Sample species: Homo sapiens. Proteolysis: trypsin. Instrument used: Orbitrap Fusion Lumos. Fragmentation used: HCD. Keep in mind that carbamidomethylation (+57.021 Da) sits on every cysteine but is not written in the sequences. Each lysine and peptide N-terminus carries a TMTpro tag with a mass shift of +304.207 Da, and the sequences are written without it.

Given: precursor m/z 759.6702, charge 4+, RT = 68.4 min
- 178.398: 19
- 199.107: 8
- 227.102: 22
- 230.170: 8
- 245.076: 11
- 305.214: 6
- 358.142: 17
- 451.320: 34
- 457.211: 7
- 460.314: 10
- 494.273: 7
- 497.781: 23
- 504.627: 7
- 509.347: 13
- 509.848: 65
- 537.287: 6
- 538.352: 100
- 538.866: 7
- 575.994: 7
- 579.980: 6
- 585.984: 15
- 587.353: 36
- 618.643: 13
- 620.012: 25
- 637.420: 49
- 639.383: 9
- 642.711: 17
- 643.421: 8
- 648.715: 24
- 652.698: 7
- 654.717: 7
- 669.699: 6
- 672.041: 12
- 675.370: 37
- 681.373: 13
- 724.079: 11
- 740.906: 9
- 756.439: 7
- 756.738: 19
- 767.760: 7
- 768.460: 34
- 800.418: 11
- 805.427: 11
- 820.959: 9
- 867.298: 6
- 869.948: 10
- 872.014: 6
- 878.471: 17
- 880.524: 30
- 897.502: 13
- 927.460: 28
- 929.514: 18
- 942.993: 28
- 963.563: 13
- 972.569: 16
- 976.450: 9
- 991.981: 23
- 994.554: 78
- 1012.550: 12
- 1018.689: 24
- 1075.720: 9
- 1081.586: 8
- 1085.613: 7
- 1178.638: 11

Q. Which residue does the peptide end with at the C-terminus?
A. Lysine, i.e. K.

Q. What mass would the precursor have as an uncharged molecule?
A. It comes to 3034.652 Da, via (m/z − 1.00728) × 4.

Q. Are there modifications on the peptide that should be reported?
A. Yes, phosphorylation on S3.

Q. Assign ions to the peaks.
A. int PE-CO = 199.107 | int PE = 227.102 | tag ion = 305.214 | int PEM = 358.142 | y1+ = 451.320 | int PEMV = 457.211 | y6++ = 497.781 | y2+ = 538.352 | b4++ = 587.353 | b10+++ = 620.012 | y3+ = 637.420 | b3-H3PO4+ = 643.421 | b12+++ = 681.373 | b14+++ = 756.738 | y4+ = 768.460 | b15+++ = 800.418 | b10-H3PO4++ = 880.524 | y5+ = 897.502 | b10++ = 929.514 | b12-H3PO4++ = 972.569 | y6+ = 994.554 | b12-H2O++ = 1012.550 | b4-H3PO4+ = 1075.720 | y7+ = 1081.586 | b14-H3PO4++ = 1085.613 | y8+ = 1178.638

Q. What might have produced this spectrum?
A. RLS(ph)KPPFQTNPSPEMVSK (confident)

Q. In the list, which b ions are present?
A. b4, b10, b12, b14 and b15.